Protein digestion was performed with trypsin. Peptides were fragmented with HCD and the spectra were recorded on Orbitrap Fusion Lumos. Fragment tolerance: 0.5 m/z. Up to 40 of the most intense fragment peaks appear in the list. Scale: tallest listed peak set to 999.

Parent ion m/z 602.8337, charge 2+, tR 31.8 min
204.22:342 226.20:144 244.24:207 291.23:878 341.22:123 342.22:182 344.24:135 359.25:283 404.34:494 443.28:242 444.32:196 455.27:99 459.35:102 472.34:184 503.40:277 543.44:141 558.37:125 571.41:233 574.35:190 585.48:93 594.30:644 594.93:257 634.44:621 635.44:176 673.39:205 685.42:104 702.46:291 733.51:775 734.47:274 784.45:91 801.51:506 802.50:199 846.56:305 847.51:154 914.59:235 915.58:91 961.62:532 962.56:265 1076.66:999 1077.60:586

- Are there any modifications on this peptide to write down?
  No modification to report.

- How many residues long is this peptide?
  11 amino acid residues.

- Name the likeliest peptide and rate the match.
  KDDIVMVISGK - near certain, 99%

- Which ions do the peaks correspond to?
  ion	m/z
y2	204.22
b2-H2O	226.20
b2	244.24
y3	291.23
b3-H2O	341.22
b3-NH3	342.22
b3	359.25
y4	404.34
b4-NH3	455.27
b4	472.34
y5	503.40
a5	543.44
b5	571.41
parent-H2O++	594.30
y6	634.44
y6 isotope	635.44
b6-NH3	685.42
b6	702.46
y7	733.51
y7 isotope	734.47
b7-NH3	784.45
b7	801.51
b7 isotope	802.50
y8	846.56
y8 isotope	847.51
b8	914.59
b8 isotope	915.58
y9	961.62
y9 isotope	962.56
y10	1076.66
y10 isotope	1077.60

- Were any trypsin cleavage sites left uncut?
  The peptide has 1, after K1.

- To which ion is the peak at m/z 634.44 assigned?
  At m/z 634.44 the ion is y6, which denotes the last 6 residues (MVISGK), charge 1+.